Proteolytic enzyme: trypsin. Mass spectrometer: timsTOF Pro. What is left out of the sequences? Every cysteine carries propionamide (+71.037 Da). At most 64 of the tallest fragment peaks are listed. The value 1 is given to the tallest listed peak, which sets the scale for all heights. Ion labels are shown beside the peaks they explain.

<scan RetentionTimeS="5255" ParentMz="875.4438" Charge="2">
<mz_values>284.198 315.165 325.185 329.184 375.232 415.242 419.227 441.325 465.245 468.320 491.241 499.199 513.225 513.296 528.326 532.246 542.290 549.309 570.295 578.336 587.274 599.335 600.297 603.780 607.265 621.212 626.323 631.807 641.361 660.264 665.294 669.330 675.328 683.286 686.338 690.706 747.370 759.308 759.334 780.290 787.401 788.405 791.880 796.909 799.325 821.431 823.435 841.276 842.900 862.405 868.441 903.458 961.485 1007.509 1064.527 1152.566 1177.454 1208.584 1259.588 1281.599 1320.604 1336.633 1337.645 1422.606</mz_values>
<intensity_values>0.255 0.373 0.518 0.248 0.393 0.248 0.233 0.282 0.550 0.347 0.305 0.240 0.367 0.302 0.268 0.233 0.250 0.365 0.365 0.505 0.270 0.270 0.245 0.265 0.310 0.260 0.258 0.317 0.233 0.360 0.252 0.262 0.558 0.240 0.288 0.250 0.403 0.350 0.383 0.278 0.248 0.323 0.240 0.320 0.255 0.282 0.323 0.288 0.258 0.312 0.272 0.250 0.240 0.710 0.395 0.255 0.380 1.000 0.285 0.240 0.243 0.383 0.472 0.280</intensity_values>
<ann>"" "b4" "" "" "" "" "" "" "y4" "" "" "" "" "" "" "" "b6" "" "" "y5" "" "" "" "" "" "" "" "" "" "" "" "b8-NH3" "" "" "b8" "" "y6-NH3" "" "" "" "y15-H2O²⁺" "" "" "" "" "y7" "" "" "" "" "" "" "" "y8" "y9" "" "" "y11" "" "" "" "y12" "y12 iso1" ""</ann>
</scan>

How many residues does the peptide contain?
Length: 17 residues.

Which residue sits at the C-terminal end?
Lysine (K).

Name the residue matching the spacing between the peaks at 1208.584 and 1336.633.
Taking the difference yields 128.049, in agreement with glutamine (Q), residue mass 128.059.

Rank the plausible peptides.
ASVGVQGSGWGWLGFNK - 99%

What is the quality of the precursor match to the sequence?
Calculation gives m/z 875.4390, hence an error of +5.5 ppm.

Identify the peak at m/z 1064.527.
Ion y9 is the peak at m/z 1064.527: the last 9 residues (GWGWLGFNK), charge 1+.

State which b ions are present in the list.
b4, b6 and b8.